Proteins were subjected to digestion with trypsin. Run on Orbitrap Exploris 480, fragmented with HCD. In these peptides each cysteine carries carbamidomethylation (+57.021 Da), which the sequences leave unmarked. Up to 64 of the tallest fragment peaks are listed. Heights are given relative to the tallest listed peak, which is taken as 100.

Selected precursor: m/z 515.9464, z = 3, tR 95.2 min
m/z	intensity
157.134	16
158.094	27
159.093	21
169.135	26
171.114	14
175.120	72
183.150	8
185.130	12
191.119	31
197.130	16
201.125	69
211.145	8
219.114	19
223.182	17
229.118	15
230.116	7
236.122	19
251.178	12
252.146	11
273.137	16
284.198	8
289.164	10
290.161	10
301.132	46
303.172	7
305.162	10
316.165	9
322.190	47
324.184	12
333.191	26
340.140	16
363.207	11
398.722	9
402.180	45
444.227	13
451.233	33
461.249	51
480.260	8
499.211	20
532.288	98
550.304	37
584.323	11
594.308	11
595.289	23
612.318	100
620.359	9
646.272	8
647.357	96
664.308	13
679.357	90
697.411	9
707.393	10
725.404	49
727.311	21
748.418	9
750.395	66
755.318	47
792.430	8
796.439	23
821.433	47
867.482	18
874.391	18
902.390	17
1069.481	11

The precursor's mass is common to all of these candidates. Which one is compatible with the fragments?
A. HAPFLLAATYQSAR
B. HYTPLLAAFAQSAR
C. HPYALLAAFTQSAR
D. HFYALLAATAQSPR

Which one? B, HYTPLLAAFAQSAR.

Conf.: confident, 99%
Assigned peaks: 157.134 = int(LA-CO); 158.094 = y_1-NH3+; 175.120 = y_1+; 183.150 = int(PL-CO); 185.130 = int(LA); 191.119 = int(AF-CO); 211.145 = int(PL); 219.114 = int(AF); 273.137 = a_2+; 301.132 = b_2+; 316.165 = y_3-NH3+; 333.191 = y_3+; 363.207 = b_6++; 398.722 = b_7++; 402.180 = b_3+; 444.227 = y_4-NH3+; 461.249 = y_4+; 532.288 = y_5+; 584.323 = a_5+; 594.308 = b_5-H2O+; 612.318 = b_5+; 679.357 = y_6+; 697.411 = a_6+; 707.393 = b_6-H2O+; 725.404 = b_6+; 750.395 = y_7+; 796.439 = b_7+; 821.433 = y_8+; 867.482 = b_8+